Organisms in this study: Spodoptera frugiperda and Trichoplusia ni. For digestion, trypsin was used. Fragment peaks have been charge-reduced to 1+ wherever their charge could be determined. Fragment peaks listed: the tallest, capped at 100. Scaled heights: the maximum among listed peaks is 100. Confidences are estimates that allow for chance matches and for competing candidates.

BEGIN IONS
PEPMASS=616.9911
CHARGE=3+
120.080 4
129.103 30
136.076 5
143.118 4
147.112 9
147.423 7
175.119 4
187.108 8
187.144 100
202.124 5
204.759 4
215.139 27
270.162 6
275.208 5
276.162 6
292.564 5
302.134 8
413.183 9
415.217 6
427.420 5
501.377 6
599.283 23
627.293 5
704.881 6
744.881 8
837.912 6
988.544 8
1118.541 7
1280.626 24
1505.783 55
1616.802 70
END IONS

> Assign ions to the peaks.
- a_2, 187.144
- y_13-H2O, 1616.802
- y_12, 1505.783
- y_1-H2O, 129.103
- b_2, 215.139
- y_10, 1280.626
- y_1, 147.112
- y_12-NH3(2+), 744.881
- y_8, 988.544
- y_4, 501.377
- y_11(2+), 704.881
- b_5-H2O(2+), 276.162
- immonium Y, 136.076
- y_2, 275.208

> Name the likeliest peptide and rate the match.
TLEPKYEENEDLLKK, 0.99

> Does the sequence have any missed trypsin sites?
2, on the C-terminal side of K5 and K14.

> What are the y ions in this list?
y1, y2, y4, y8, y10, y11 and y12.